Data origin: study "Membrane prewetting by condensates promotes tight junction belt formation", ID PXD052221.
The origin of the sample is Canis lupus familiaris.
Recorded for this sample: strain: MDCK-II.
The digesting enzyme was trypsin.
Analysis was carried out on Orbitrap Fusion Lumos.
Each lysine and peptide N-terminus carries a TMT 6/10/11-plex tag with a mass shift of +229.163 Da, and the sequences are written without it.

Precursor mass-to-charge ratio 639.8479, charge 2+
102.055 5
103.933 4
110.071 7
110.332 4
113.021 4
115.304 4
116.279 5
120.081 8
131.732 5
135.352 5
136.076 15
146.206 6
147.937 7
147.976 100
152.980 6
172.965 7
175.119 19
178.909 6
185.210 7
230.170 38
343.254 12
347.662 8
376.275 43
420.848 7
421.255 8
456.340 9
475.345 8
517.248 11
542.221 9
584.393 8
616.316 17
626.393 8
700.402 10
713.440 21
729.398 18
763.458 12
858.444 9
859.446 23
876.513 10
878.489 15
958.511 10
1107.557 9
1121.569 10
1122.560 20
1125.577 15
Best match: GDDVIEVFR 95%
Mods: only the fixed ones; Monoisotopic mass: 1277.6819 Da; Precursor error: -0.5 ppm; Share of listed intensity explained: 23%; Bonds covered: 5 of 8; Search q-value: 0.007; Protein's organism: Canis lupus; Neutral mass: 1277.681 Da
Fragment annotation: 175.119 is y1, 421.255 is y3, 517.248 is b3, 616.316 is b4, 729.398 is b5, 858.444 is b6, 102.055 is imm E, 120.081 is imm F, 230.170 is cleaved tag